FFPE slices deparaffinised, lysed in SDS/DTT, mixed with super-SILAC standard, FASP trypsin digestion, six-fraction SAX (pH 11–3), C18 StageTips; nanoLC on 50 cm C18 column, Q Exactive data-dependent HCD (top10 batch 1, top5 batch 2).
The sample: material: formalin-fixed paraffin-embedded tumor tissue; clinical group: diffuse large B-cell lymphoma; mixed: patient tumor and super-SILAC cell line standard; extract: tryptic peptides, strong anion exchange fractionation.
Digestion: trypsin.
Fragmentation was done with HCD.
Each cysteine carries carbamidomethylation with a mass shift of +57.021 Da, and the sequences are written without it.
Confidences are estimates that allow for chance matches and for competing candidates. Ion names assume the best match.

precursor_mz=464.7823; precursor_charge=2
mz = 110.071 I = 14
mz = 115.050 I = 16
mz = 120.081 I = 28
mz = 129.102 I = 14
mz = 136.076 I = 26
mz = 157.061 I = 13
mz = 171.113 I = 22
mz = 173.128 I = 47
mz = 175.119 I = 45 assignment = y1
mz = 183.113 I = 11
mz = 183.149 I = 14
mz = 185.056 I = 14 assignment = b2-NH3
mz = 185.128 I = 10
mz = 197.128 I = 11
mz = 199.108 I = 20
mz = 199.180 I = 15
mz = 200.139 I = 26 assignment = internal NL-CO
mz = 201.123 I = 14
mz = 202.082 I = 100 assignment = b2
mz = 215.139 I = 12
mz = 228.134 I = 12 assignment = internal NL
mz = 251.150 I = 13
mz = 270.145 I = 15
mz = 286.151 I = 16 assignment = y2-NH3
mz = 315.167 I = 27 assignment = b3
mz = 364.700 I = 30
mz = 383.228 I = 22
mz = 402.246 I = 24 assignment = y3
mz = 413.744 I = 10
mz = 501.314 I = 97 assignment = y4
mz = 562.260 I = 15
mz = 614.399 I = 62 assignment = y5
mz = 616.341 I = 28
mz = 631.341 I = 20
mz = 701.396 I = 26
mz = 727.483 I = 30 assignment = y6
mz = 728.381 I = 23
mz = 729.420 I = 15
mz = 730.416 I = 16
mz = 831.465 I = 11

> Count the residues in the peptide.
Its length is 8 residues.

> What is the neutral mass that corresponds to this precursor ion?
It is 927.550 Da, since (m/z − 1.00728) × 2 gives that value.

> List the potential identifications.
SNLIVVQR, very strong

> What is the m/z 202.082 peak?
m/z: 202.082 | Ion: b2 | Description: the first 2 residues (SN), charge 1+